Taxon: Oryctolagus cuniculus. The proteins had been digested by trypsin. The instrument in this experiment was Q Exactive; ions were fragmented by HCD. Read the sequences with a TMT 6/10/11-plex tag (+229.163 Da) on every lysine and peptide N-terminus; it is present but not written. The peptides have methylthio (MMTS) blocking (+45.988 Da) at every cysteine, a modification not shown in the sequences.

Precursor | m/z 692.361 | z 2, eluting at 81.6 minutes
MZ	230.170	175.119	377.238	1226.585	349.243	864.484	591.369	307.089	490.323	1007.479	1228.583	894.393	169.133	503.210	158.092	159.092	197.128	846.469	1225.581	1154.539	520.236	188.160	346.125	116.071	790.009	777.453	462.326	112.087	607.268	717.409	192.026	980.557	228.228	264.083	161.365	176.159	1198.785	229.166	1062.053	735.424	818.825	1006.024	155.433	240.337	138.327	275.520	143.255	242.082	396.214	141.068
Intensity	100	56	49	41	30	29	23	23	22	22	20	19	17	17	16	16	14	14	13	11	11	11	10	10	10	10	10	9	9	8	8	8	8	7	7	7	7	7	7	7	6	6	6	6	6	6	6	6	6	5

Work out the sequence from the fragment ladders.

Precursor record: m/z 692.361 | charge 2+ | neutral mass 1382.707 Da.

In the y series, reading runs from the C-terminus and begins at water plus a proton (19.018):
y1 175.119: +156.101 = R
y? 520.236: +345.117 = a stretch that the mass alone does not identify
y? 607.268: +87.032 = S
y? 894.393: +287.125 = perhaps M + R, or T + W (order unknown)
y? 1007.479: +113.086 = L/I
How far from the last y ion to MH+? 376.24 = F with the terminal +229.16

b ions read from the N-terminal end; the starting point is a proton (1.007):
b1 377.238: +376.231 = F with the terminal +229.16
b2 490.323: +113.085 = L/I
b3 591.369: +101.046 = T
b4 777.453: +186.084 = W
b5 864.484: +87.031 = S

Sequence with mass gaps: FLTWS[gap 345.117]R. Read L as L or I.

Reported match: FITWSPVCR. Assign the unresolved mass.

PVC[Methylthio] accounts for the 345.117 gap (calc. 345.118).
The peptide's calculated mass is 1382.704 Da.

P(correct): 0.99
Identified fragments:
mz,ion
230.170,cleaved tag
175.119,y1
377.238,b1
349.243,a1
864.484,b5
591.369,b3
307.089,y2-NH3
490.323,b2
1007.479,y8
894.393,y7
169.133,int PV-CO
503.210,y4-NH3
158.092,y1-NH3
159.092,Imm-W
197.128,int PV
846.469,b5-H2O
520.236,y4
346.125,int PVC
777.453,b4
462.326,a2
112.087,Imm-R-NH3
607.268,y5